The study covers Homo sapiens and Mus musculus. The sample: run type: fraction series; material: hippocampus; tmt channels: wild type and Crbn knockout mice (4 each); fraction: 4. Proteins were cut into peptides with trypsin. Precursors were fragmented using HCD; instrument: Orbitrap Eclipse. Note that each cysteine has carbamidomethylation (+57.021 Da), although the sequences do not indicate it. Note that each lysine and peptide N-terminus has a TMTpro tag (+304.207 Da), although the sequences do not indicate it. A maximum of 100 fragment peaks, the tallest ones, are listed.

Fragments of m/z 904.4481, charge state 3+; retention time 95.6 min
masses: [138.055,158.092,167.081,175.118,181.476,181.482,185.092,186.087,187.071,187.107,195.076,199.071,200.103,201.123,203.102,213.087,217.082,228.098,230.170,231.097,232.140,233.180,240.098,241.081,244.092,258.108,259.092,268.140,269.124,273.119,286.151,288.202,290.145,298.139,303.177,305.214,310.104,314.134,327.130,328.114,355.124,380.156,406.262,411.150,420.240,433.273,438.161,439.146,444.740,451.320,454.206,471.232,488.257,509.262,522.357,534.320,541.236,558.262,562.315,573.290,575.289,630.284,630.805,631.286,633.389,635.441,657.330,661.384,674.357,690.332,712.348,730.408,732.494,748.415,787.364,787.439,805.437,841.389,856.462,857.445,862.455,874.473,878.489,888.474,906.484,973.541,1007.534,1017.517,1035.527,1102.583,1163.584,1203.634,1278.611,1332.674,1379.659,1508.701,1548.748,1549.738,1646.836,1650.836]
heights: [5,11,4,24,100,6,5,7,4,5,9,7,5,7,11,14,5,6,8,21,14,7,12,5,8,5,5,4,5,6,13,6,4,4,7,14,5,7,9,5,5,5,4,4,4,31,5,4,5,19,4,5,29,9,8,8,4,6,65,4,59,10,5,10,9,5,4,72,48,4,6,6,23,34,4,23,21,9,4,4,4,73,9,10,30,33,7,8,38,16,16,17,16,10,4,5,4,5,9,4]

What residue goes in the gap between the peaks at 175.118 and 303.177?
gap=128.059; residue=glutamine (Q); residue mass=128.059

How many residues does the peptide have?
The peptide has 22 residues.

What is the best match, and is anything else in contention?
QEVSGTEQDTETEVSLVSGQQR
Probability: 0.99

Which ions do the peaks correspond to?
158.092 [y1-NH3+], 175.118 [y1+], 186.087 [int GQ], 187.107 [int VS], 199.071 [int DT-H2O], 201.123 [int SL], 203.102 [int TE-CO], 213.087 [int TE-H2O], 217.082 [int DT], 231.097 [int TE], 240.098 [int EQ-H2O], 244.092 [int QD], 258.108 [int EQ], 273.119 [int SGQ], 286.151 [y2-NH3+], 303.177 [y2+], 305.214 [cleaved tag], 433.273 [b1+], 471.232 [y4-NH3+], 488.257 [y4+], 534.320 [a2+], 558.262 [y5-NH3+], 562.315 [b2+], 575.289 [y5+], 633.389 [a3+], 657.330 [y6-NH3+], 661.384 [b3+], 674.357 [y6+], 730.408 [b4-H2O+], 748.415 [b4+], 787.439 [y7+], 805.437 [b5+], 856.462 [y8-H2O+], 857.445 [y8-NH3+], 874.473 [y8+], 878.489 [a6+], 888.474 [b6-H2O+], 906.484 [b6+], 973.541 [y9+], 1007.534 [a7+], 1017.517 [b7-H2O+], 1035.527 [b7+], 1102.583 [y10+], 1163.584 [b8+], 1203.634 [y11+], 1278.611 [b9+], 1332.674 [y12+], 1379.659 [b10+], 1508.701 [b11+], 1548.748 [y14+], 1549.738 [y14+ isotope]

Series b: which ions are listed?
b1, b2, b3, b4, b5, b6, b7, b8, b9, b10 and b11.

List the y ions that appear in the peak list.
y1, y2, y4, y5, y6, y7, y8, y9, y10, y11, y12 and y14.

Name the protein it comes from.
Ankyrin-1 (Ank1, Q02357, Mus musculus), residues 1646 to 1667.